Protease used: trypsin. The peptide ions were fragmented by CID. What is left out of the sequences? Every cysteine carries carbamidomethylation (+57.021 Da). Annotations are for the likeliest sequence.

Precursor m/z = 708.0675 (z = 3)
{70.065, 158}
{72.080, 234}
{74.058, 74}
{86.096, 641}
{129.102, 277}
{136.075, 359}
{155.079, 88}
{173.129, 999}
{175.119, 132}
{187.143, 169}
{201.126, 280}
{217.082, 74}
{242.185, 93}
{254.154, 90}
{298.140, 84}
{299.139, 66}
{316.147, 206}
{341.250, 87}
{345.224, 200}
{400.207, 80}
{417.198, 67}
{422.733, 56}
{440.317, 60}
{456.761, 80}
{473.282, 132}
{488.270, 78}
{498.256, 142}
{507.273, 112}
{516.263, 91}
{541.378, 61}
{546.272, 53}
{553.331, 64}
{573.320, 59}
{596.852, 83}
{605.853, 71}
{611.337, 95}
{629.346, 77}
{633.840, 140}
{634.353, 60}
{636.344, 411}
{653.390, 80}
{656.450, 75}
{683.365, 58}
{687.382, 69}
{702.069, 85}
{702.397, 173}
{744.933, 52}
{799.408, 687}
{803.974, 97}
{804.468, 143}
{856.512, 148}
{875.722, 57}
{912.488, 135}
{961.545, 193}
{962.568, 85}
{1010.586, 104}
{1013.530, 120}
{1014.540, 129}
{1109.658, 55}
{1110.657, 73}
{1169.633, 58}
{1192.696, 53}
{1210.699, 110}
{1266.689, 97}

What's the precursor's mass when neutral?
By the relation M = (m/z − 1.00728) × 3, M is 2121.181 Da.

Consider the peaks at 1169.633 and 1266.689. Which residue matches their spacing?
Taking the difference yields 97.056, in agreement with proline (P), residue mass 97.053.

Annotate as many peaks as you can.
175.12	y(1) +R
345.22	y(3) +GL
473.28	y(4) +Q
636.34	y(5) +Y
799.41	y(6) +Y
400.21	y(6)++
912.49	y(7) +L
1013.53	y(8) +T
507.27	y(8)++
1169.63	y(10) +GV
1266.69	y(11) +P
633.84	y(11)++
803.97	y(14)++ +IKV
961.55	y(17)++ +DTV
201.13	b(2) +SI
316.15	b(3) +D
417.20	b(4) +T
516.26	b(5) +V
629.35	b(6) +I
856.51	b(8) +KV
1010.59	b(10) +PG
1109.66	b(11) +V
1210.70	b(12) +T
605.85	b(12)++
298.14	b(3)-H2O
498.26	b(5)-H2O
611.34	b(6)-H2O
1192.70	b(12)-H2O
596.85	b(12)-H2O++
653.39	b(13)-H2O++
173.13	a(2)
488.27	a(5)
702.07	prec-H2O+++
702.40	prec-NH3+++
155.08	internal PG
217.08	internal DT
242.19	internal IK
70.07	immonium P
72.08	immonium V
86.10	immonium L/I
136.08	immonium Y
1014.54	y(8) iso1
1110.66	b(11) iso1

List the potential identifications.
#1 SIDTVIKVPGVTLYYQGLR (confidence 0.99)

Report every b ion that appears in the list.
b2, b3, b4, b5, b6, b8, b10, b11 and b12.

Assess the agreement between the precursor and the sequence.
The mass error is -1.3 ppm, as the calculated m/z is 708.0684.

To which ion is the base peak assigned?
The ion observed at m/z 173.129 is a(2). It represents the first 2 residues (SI), charge 1+, minus CO.